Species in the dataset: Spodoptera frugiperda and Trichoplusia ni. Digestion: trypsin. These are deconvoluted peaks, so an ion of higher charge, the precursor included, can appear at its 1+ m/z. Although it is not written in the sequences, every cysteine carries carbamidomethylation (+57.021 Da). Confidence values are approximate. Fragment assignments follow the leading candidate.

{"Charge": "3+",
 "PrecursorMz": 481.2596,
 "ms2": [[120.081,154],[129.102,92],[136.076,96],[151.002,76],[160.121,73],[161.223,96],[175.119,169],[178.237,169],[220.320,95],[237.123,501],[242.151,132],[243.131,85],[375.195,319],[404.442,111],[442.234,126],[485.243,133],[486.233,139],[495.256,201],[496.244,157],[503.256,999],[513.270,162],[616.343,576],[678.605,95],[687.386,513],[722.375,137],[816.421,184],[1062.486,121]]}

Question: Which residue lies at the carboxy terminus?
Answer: Arginine, written R.

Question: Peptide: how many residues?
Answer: A total of 13 residues.

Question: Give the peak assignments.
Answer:
175.12 → y1
375.20 → y3
503.26 → y4
616.34 → y5
687.39 → y6
816.42 → y7
242.15 → b2
442.23 → b4
513.27 → b5
485.24 → y4-H2O
486.23 → y4-NH3
243.13 → y4-H2O²⁺
495.26 → b5-H2O
496.24 → b5-NH3

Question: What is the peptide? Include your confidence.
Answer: QLAEALEALQAER 99%